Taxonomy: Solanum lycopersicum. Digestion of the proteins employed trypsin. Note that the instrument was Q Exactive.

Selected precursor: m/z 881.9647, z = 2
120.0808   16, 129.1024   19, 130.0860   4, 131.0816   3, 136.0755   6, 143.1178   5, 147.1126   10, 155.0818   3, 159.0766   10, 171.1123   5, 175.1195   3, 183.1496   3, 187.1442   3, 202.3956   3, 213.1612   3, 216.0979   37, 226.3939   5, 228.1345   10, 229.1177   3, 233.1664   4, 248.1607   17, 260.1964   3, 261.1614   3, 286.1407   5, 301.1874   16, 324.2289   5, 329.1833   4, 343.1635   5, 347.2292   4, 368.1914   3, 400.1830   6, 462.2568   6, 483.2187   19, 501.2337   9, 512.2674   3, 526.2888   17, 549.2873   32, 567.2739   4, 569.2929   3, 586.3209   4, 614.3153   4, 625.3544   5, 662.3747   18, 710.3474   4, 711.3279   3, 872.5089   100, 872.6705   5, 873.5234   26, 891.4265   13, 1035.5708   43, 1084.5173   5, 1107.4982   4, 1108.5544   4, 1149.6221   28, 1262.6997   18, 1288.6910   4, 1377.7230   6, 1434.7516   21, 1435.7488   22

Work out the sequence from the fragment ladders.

Charge 2+ and m/z 881.9647 put the neutral mass of the precursor at 1761.915 Da.

Reading from the C-terminal end, the y series starts at water plus a proton (19.018):
y1 147.1126: +128.0948 = K
y2 248.1607: +101.0481 = T
y3 347.2292: +99.0685 = V
y4 462.2568: +115.0276 = D
y5 549.2873: +87.0305 = S
y6 662.3747: +113.0874 = L/I
y8 872.5089: +210.1342 = possibly L/I + P
y9 1035.5708: +163.0619 = Y
y10 1149.6221: +114.0513 = N
y11 1262.6997: +113.0776 = L/I
y12 1377.7230: +115.0233 = D
y13 1434.7516: +57.0286 = G
From the end of the y ladder to the whole peptide (MH+): 328.17 = an unread stretch

b ions, from the N-terminus, starting at a proton (1.007):
b2 159.0766: +158.0693 = possibly A + S, or G + T
b3 216.0979: +57.0213 = G
b4 329.1833: +113.0854 = L/I
b6 501.2337: +172.0504 = possibly D + G
b7 614.3153: +113.0816 = L/I
b9 891.4265: +277.1112 = possibly N + Y

Reading, N- to C-terminus: <158.0693>GLGDLNY<210.1342>LSDVTK (unresolved stretches are given as masses). Leu and Ile weigh the same, so both are written L.

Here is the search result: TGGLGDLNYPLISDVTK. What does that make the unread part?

158.0693 Da is TG, whose residues add up to 158.069.
210.1342 Da is PL, whose residues add up to 210.137.
Its calculated mass is 1761.915 Da, and the precursor gives 1761.915.

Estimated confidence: firm
Fragment assignments: y8 872.5089; y9 1035.5708; b3 216.0979; y5 549.2873; y10 1149.6221; y13 13C 1435.7488; y13 1434.7516; b6-H2O 483.2187; y1-H2O 129.1024; y6 662.3747; y11 1262.6997; int(PLISD) 526.2888; y2 248.1607; a4 301.1874; b9 891.4265; y1 147.1126; b2 159.0766; int(LN) 228.1345; b6 501.2337; y12 1377.7230; y4 462.2568; int(GDLN) 400.1830; imm Y 136.0755; int(GL-CO) 143.1178; int(LGD) 286.1407; int(GL) 171.1123; int(DLN) 343.1635; int(PLISDV) 625.3544; int(PLI) 324.2289; b8-H2O 710.3474; a7 586.3209; y1-NH3 130.0860; b4 329.1833; b7 614.3153; y3 347.2292; b8-NH3 711.3279; int(DL) 229.1177; b5-H2O 368.1914; a2 131.0816